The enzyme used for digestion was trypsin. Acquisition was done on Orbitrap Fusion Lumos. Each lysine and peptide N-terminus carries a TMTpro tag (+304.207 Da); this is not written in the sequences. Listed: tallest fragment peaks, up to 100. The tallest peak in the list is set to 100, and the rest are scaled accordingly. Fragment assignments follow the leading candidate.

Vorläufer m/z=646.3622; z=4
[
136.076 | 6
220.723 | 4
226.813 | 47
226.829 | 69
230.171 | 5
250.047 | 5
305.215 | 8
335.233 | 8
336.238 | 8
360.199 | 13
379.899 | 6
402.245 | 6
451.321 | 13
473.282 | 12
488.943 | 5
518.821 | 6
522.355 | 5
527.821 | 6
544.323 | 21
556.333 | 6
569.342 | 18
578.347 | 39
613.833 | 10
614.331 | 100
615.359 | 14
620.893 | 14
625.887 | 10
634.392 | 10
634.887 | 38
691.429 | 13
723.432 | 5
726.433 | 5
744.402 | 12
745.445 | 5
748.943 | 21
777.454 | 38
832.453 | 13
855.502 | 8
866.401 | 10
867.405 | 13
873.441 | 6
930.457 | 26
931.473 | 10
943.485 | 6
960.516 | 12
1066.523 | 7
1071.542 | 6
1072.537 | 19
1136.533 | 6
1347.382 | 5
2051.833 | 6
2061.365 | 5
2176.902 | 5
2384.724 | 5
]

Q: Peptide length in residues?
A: 19 residues long.

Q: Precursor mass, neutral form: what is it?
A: Result 2581.420 Da; calc: (m/z − 1.00728) × 4.

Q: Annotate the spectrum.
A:
360.199 → y3+ +QGR
473.282 → y4+ +I
544.323 → y5+ +A
615.359 → y6+ +A
744.402 → y7+ +E
873.441 → y8+ +E
930.457 → y9+ +G
527.821 → b4++
578.347 → b5++ +T
634.887 → b6++ +I
691.429 → b7++ +I
748.943 → b8++ +D
777.454 → b9++ +G
855.502 → b11++ +VG
518.821 → b4-H2O++
569.342 → b5-H2O++
625.887 → b6-H2O++
305.215 → tag ion

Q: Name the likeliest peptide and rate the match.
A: KDTTTIIDGVGEEAAIQGR - confident, 99%

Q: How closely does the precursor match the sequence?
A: The error is -0.4 ppm relative to the theoretical m/z of 646.3625.